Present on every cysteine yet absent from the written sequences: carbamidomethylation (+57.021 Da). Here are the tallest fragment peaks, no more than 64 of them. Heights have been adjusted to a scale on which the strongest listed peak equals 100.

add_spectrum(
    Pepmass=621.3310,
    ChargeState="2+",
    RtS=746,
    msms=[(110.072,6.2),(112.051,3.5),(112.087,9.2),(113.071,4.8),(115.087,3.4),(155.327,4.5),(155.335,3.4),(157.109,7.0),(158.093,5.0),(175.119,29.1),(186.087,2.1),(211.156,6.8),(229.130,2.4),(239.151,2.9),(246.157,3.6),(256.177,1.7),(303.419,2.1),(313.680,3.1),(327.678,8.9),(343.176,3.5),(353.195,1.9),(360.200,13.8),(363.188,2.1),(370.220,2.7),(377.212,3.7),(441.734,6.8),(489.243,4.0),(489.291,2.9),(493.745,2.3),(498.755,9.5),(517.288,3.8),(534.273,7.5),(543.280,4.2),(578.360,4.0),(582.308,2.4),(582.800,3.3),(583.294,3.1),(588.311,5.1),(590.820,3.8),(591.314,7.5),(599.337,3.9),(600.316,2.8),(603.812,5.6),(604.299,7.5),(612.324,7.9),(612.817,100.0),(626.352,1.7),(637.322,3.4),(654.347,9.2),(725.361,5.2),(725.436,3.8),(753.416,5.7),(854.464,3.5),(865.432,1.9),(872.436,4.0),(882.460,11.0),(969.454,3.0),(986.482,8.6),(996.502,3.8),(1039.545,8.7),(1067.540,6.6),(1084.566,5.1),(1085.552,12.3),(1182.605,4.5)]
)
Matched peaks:
* 175.119 = y1 +R
* 246.157 = y2 +A
* 360.200 = y3 +N
* 489.243 = y4 +E
* 588.311 = y5 +V
* 363.188 = y6^2 +H
* 872.436 = y7 +F
* 986.482 = y8 +N
* 493.745 = y8^2
* 1085.552 = y9 +V
* 543.280 = y9^2
* 256.177 = b2 +RV
* 370.220 = b3 +N
* 517.288 = b4 +F
* 654.347 = b5 +H
* 327.678 = b5^2
* 753.416 = b6 +V
* 377.212 = b6^2
* 882.460 = b7 +E
* 441.734 = b7^2
* 996.502 = b8 +N
* 498.755 = b8^2
* 1067.540 = b9 +A
* 534.273 = b9^2
* 157.109 = y1-H2O
* 158.093 = y1-NH3
* 229.130 = y2-NH3
* 343.176 = y3-NH3
* 969.454 = y8-NH3
* 239.151 = b2-NH3
* 353.195 = b3-NH3
* 637.322 = b5-NH3
* 865.432 = b7-NH3
* 489.291 = a4
* 626.352 = a5
* 854.464 = a7
* 1039.545 = a9
* 612.324 = precursor-H2O^2
* 612.817 = precursor-NH3^2
* 186.087 = internal NA
* 110.072 = imm. H
* 112.087 = imm. R-NH3
Sequence: RVNFHVENAR
Probability: 99%
Other possibilities: nothing close
Elemental formula: C53H84N20O15 | Error: +4.0 ppm | Share of listed intensity explained: 78% | Backbone bonds with an ion: 9 of 9 | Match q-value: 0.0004 | Source protein: DNA-directed RNA polymerase subunit alpha (rpoA, A0A0S4KU95) | Location: 196-205 | Species: Candidatus Nitrospira | Order taken from the database: none

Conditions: The sample is from Candidatus Nitrospira inopinata. Protease: trypsin. These are HCD spectra acquired on Q Exactive HF.